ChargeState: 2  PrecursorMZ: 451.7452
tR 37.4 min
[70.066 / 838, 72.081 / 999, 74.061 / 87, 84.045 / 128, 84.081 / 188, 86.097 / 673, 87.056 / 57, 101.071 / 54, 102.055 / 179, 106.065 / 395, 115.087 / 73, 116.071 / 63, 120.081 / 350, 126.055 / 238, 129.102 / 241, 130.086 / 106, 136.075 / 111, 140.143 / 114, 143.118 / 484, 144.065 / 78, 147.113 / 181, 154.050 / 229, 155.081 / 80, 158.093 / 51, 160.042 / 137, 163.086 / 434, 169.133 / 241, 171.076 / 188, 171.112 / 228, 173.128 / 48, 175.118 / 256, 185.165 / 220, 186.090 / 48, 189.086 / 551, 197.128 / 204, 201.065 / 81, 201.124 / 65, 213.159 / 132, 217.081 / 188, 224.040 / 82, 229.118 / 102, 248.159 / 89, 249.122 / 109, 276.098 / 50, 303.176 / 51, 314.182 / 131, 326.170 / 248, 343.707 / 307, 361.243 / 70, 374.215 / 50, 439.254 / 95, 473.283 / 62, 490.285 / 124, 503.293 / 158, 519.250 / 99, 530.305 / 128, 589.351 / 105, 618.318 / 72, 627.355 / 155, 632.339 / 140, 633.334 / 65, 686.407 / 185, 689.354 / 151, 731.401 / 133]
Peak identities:
72.081 immonium V
70.066 immonium P
86.097 immonium L/I
189.086 a2
343.707 y6^2
326.170 int. EPV
129.102 y1-H2O
217.081 b2
84.081 immonium K-NH3
686.407 y6
147.113 y1
102.055 immonium E
84.045 immonium E-H2O
490.285 y4
130.086 y1-NH3
589.351 y5
439.254 int. PVEL
248.159 y2
74.061 immonium T
361.243 y3
Call: SEPVELTK [confident, 99%]
Chemical formula: C39H67N9O15; Bonds covered: 6 of 7; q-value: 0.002; Source protein: ATP-dependent Clp protease ATP-binding subunit ClpX (clpX, A0R196); Location: 107-114

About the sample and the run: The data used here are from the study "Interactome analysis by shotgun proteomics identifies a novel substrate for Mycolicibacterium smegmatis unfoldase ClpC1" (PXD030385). Taxonomy: Mycolicibacterium smegmatis MC2 155. The sample: strain: MC2155; treatment: anti-FLAG co-immunoprecipitation. Enzymatic digestion was performed using trypsin. Data acquired on Q Exactive.